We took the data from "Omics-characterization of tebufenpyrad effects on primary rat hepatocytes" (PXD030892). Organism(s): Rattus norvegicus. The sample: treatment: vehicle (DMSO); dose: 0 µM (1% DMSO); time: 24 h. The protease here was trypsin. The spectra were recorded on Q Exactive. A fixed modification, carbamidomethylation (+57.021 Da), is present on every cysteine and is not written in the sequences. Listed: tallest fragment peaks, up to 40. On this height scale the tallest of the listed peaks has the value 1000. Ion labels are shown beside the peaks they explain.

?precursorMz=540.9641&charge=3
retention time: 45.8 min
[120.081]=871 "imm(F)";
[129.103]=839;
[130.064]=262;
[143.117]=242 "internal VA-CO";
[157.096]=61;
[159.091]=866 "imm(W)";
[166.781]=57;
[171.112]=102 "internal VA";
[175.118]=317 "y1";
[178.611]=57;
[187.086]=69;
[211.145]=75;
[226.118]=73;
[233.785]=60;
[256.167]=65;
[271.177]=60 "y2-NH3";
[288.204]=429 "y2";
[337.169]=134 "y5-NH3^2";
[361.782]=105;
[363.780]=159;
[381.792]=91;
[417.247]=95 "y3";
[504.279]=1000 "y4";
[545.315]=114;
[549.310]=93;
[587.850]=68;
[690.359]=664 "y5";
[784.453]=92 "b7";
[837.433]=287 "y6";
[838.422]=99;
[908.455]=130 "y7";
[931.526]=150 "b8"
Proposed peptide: LKDKEVAFWSELR
ID confidence: 0.98
PTMs: none
Molecular formula: C75H117N19O21
Theoretical neutral mass: 1619.8671 Da
Precursor mass error: +2.1 ppm
Intensity explained: 70%
Bond coverage: 7 of 12
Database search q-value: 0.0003
Observed mass: 1619.870 Da
Residues the ladder does not order: L1-V6